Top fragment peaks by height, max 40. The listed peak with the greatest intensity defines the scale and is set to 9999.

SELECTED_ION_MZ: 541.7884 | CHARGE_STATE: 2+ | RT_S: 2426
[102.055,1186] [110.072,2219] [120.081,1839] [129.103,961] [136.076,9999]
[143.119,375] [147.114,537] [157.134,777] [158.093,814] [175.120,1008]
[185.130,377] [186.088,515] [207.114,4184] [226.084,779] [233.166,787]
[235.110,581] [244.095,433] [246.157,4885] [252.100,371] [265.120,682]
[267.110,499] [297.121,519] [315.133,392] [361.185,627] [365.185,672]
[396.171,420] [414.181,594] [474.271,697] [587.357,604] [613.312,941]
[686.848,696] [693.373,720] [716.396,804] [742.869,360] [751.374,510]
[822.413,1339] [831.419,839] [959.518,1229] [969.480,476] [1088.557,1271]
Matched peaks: y1 +R = 175.120 | y6 = 693.373 | y7 +E = 822.413 | y8 +F = 969.480 | y1-NH3 = 158.093 | a2 = 233.166 | Imm-E = 102.055 | Imm-F = 120.081 | Imm-Y = 136.076
Shortlist:
1. LFENGLAYR, 0.99
Chemical formula: C50H75N13O14; Theoretical neutral mass: 1081.5556 Da; Precursor mass error: +6.1 ppm; Matched intensity: 38%; Bonds covered: 4 of 8; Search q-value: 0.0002; Organism: Saccharomyces cerevisiae; Order taken from the database: N4-Y8

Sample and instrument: The sample was taken from Saccharomyces cerevisiae. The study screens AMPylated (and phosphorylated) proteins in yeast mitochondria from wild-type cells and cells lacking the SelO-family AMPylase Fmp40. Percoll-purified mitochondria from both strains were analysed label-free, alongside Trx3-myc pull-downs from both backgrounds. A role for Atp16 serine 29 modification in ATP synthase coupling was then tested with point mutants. The sample: material: mitochondria; genotype: fmp40 deletion; method: Orbitrap Exploris 480, DDA positive mode. Protease: trypsin. The fragments were produced by HCD.